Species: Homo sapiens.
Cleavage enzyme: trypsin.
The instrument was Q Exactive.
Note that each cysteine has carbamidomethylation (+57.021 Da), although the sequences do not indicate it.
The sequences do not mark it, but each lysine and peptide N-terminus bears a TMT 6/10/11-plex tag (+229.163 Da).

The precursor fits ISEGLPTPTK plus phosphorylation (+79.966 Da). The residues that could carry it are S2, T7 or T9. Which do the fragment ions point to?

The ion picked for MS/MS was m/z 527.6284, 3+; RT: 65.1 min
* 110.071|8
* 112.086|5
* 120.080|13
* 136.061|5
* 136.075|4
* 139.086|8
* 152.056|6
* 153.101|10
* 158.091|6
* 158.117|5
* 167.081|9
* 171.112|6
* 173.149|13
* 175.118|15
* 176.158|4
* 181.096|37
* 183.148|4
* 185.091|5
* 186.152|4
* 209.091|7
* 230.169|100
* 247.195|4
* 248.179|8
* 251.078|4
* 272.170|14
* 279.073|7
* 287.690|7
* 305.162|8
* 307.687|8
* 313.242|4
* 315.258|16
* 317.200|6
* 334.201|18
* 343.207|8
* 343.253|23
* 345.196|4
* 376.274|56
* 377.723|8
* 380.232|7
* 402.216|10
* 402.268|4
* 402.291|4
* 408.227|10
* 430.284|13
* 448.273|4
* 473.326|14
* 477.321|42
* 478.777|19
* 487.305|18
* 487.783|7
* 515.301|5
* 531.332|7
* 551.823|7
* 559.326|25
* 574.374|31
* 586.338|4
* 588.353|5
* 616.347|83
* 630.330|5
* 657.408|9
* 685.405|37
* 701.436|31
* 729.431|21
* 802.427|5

The position is T7, as in ISEGLPT(+79.97)PTK. y3(2+) at 287.690, y2 at 477.321 and y3 at 574.374 will fit T7 but will not fit T9. When tested against b3 at 559.326, b4 at 616.347 and b5 at 729.431, the placement at T7 holds and the placement at S2 does not.

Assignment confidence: very high
Peak annotations:
whole tag: 230.169
y3(2+): 287.690
a1: 315.258
b1: 343.253
y1: 376.274
a2: 402.291
b2: 430.284
y2: 477.321
a3: 531.332
b3: 559.326
y3: 574.374
a4: 588.353
b4: 616.347
y4-H3PO4: 657.408
a5: 701.436
b5: 729.431